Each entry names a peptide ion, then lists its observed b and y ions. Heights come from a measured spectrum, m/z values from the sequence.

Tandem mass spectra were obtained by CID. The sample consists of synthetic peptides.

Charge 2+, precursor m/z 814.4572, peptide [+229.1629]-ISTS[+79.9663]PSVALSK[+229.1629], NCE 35
343.2543 -> I=12 [b1]; 376.2757 -> I=20 [y1];
417.2683 -> I=1 [y6(2+)]; 430.2863 -> I=4 [b2];
463.3078 -> I=9 [y2]; 531.3340 -> I=4 [b3];
549.2939 -> I=2 [y8(2+)]; 576.3918 -> I=9 [y3];
599.8177 -> I=4 [y9(2+)]; 643.3337 -> I=2 [y10(2+)];
647.4290 -> I=26 [y4]; 698.3323 -> I=4 [b4];
746.4974 -> I=10 [y5]; 795.3851 -> I=8 [b5];
833.5294 -> I=3 [y6]; 930.5822 -> I=100 [y7];
981.4855 -> I=2 [b7]; 1052.5227 -> I=3 [b8];
1097.5806 -> I=2 [y8]; 1165.6067 -> I=2 [b9];
1198.6282 -> I=4 [y9]; 1252.6388 -> I=5 [b10];
1285.6602 -> I=6 [y10]

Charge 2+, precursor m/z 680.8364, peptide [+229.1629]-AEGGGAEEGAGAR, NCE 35
301.2073 -> I=26 [b1]; 303.1775 -> I=3 [y3];
374.2146 -> I=1 [y4]; 430.2499 -> I=57 [b2];
431.2361 -> I=92 [y5]; 466.2150 -> I=2 [y11(2+)];
487.2714 -> I=13 [b3]; 530.7363 -> I=3 [y12(2+)];
544.2928 -> I=15 [b4]; 560.2787 -> I=62 [y6];
601.3143 -> I=16 [b5]; 689.3213 -> I=4 [y7];
760.3584 -> I=5 [y8]; 801.3940 -> I=70 [b7];
817.3799 -> I=12 [y9]; 874.4013 -> I=18 [y10];
930.4366 -> I=77 [b8]; 931.4228 -> I=100 [y11];
987.4581 -> I=15 [b9]; 1058.4952 -> I=25 [b10];
1060.4653 -> I=38 [y12]; 1115.5166 -> I=12 [b11];
1186.5537 -> I=28 [b12]

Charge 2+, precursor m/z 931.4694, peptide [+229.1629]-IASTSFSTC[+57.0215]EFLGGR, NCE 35
289.1619 -> I=3 [y3]; 343.2543 -> I=39 [b1];
402.2459 -> I=7 [y4]; 414.2914 -> I=36 [b2];
501.3234 -> I=23 [b3]; 549.3143 -> I=39 [y5];
602.3711 -> I=21 [b4]; 678.3569 -> I=12 [y6];
689.4031 -> I=29 [b5]; 760.3459 -> I=1 [y14(2+)];
836.4716 -> I=31 [b6]; 838.3876 -> I=17 [y7];
923.5035 -> I=6 [b7]; 939.4353 -> I=9 [y8];
1024.5513 -> I=11 [b8]; 1026.4673 -> I=41 [y9];
1173.5358 -> I=34 [y10]; 1184.5819 -> I=7 [b9];
1260.5677 -> I=45 [y11]; 1313.6245 -> I=36 [b10];
1361.6155 -> I=36 [y12]; 1448.6475 -> I=59 [y13];
1460.6929 -> I=17 [b11]; 1519.6846 -> I=100 [y14];
1573.7770 -> I=11 [b12]; 1630.7985 -> I=3 [b13];
1687.8199 -> I=10 [b14]

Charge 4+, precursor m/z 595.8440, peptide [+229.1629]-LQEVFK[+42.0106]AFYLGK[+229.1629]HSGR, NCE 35
319.1725 -> I=3 [y3]; 328.5364 -> I=2 [y7(3+)];
343.2543 -> I=2 [b1]; 382.8909 -> I=2 [y8(3+)];
407.2483 -> I=3 [y5(2+)]; 431.9137 -> I=10 [y9(3+)];
435.7590 -> I=25 [y6(2+)]; 456.2314 -> I=12 [y4];
471.3128 -> I=4 [b2]; 492.3010 -> I=24 [y7(2+)];
508.8026 -> I=39 [b6(2+)]; 512.2946 -> I=14 [y11(3+)];
544.3211 -> I=19 [b7(2+)]; 561.3174 -> I=33 [y12(3+)];
573.8327 -> I=32 [y8(2+)]; 600.3555 -> I=9 [b3];
617.8553 -> I=9 [b8(2+)]; 647.3669 -> I=70 [y9(2+)];
682.8854 -> I=100 [y10(2+)]; 688.0679 -> I=5 [b13(3+)];
699.4238 -> I=33 [b4]; 717.0786 -> I=3 [b14(3+)];
736.0857 -> I=2 [b15(3+)]; 767.9382 -> I=45 [y11(2+)];
841.4724 -> I=31 [y12(2+)]; 846.4922 -> I=10 [b5];
891.0067 -> I=1 [y13(2+)]; 963.0687 -> I=1 [b12(2+)];
1016.5978 -> I=4 [b6]; 1087.6349 -> I=3 [b7]